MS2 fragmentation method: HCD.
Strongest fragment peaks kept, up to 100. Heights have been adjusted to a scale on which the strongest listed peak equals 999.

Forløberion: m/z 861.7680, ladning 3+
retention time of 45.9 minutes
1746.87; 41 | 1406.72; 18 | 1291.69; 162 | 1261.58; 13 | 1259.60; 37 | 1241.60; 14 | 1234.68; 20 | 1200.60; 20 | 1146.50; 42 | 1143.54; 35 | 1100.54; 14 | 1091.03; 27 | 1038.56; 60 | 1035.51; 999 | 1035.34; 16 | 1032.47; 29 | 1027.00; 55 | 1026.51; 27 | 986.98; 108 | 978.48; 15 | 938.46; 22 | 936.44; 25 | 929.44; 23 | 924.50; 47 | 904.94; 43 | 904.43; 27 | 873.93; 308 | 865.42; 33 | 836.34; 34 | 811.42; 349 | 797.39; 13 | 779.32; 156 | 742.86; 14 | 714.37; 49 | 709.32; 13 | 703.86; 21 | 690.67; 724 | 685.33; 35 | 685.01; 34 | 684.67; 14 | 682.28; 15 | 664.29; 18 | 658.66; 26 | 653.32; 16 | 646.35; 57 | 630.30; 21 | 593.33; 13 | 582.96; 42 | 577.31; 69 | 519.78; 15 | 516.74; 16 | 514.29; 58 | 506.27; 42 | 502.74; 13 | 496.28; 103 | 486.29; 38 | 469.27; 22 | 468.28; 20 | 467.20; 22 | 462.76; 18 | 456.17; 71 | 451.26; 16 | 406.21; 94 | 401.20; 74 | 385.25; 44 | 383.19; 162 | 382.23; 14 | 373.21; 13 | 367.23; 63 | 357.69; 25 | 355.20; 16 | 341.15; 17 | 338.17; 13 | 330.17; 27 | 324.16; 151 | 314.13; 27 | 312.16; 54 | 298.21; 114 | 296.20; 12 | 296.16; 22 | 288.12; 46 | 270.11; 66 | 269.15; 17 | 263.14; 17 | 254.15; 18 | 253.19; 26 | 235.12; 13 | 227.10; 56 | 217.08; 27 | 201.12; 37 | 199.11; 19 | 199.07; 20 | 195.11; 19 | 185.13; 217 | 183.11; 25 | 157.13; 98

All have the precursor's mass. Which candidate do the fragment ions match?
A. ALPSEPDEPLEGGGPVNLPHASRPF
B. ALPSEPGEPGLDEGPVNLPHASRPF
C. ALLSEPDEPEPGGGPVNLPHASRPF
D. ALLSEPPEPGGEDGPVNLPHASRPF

Choice D (ALLSEPPEPGGEDGPVNLPHASRPF). Count the b and y ions that match: 16 for A, 15 for B, 21 for C and 26 for D.

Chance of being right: 0.99
Explained peaks: 157.13 [a2], 183.11 [int(LS-H2O)], 185.13 [b2], 195.11 [int(PP)], 199.07 [int(SE-H2O)], 199.11 [int(EP-CO)], 201.12 [int(LS)], 217.08 [int(SE)], 227.10 [int(EP)], 235.12 [int(PH)], 254.15 [int(GPV)], 263.14 [y2], 270.11 [int(DGP)], 298.21 [b3], 312.16 [int(LSE-H2O)], 314.13 [int(SEP)], 324.16 [int(EPP)], 330.17 [int(LSE)], 341.15 [int(EPGG)], 357.69 [y6++], 367.23 [b4-H2O], 385.25 [b4], 406.21 [y7++], 456.17 [int(PGGED)], 462.76 [y8++], 486.29 [a5], 496.28 [b5-H2O], 506.27 [y4], 514.29 [b5], 519.78 [y9++], 577.31 [y5], 593.33 [b6-H2O], 646.35 [y12++], 703.86 [y13++], 714.37 [y6], 811.42 [y7], 865.42 [y17-NH3++], 873.93 [y17++], 924.50 [y8], 929.44 [y18-H2O++], 938.46 [y18++], 986.98 [y19++], 1027.00 [y20-NH3++], 1035.51 [y20++], 1038.56 [y9], 1091.03 [y21-H2O++], 1143.54 [y22++], 1200.60 [b24-H2O++], 1234.68 [y11], 1291.69 [y12], 1406.72 [y13], 1746.87 [y17]